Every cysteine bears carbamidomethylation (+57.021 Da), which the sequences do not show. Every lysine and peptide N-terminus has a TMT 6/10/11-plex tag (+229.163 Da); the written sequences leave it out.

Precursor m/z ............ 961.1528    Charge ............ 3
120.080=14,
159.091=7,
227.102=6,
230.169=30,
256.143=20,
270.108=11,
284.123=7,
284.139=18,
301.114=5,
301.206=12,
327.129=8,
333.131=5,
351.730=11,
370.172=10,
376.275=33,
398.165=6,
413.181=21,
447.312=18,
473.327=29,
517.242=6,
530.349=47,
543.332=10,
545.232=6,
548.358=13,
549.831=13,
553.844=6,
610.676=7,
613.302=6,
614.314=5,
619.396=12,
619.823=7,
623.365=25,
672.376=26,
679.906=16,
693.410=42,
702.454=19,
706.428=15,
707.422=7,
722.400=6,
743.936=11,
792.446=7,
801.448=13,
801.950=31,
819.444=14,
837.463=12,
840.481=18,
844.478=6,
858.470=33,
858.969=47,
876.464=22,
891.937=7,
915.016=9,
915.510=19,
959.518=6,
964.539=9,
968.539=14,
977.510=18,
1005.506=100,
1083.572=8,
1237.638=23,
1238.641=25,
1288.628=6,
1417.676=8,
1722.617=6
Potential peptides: {"ALEEFGEPWELNPGDGAFYGPK": "high"}
Theoretical neutral mass: 2880.4376 Da; Precursor error: -0.4 ppm; Matched intensity: 59%; Bond coverage: 16 of 21; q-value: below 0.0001; Source protein: threonine--tRNA ligase (TARS2, A0ABI7ZS21); Protein positions: 504-525; Organism: Felis catus; Observed mass: 2880.437 Da
Fragment matches:
120.080=14 immonium F,
159.091=7 immonium W,
227.102=6 internal-EP,
230.169=30 cleaved tag,
256.143=20 internal-PW-CO,
270.108=11 internal-PGD,
284.123=7 internal-GEP,
284.139=18 internal-PW,
301.114=5 internal-GDGA,
301.206=12 b1,
327.129=8 internal-PGDG,
333.131=5 ?,
351.730=11 ?,
370.172=10 ?,
376.275=33 y1,
398.165=6 internal-PGDGA,
413.181=21 internal-EPW,
447.312=18 ?,
473.327=29 y2,
517.242=6 ?,
530.349=47 y3,
543.332=10 b3,
545.232=6 internal-PGDGAF,
548.358=13 ?,
549.831=13 ?,
553.844=6 ?,
610.676=7 ?,
613.302=6 ?,
614.314=5 ?,
619.396=12 ?,
619.823=7 ?,
623.365=25 ?,
672.376=26 b4,
679.906=16 ?,
693.410=42 y4,
702.454=19 ?,
706.428=15 ?,
707.422=7 ?,
722.400=6 ?,
743.936=11 ?,
792.446=7 ?,
801.448=13 ?,
801.950=31 ?,
819.444=14 b5,
837.463=12 ?,
840.481=18 y5,
844.478=6 ?,
858.470=33 ?,
858.969=47 ?,
876.464=22 b6,
891.937=7 ?,
915.016=9 ?,
915.510=19 ?,
959.518=6 ?,
964.539=9 ?,
968.539=14 y7,
977.510=18 a7,
1005.506=100 b7,
1083.572=8 y8,
1237.638=23 y10,
1238.641=25 y10 iso1,
1288.628=6 b9,
1417.676=8 b10,
1722.617=6 ?

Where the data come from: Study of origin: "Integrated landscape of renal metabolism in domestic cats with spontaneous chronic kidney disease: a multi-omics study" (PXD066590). The sample derives from Felis catus. Sample details: material: kidney cortex. The proteins were cleaved with trypsin. Instrument | Orbitrap Fusion Lumos.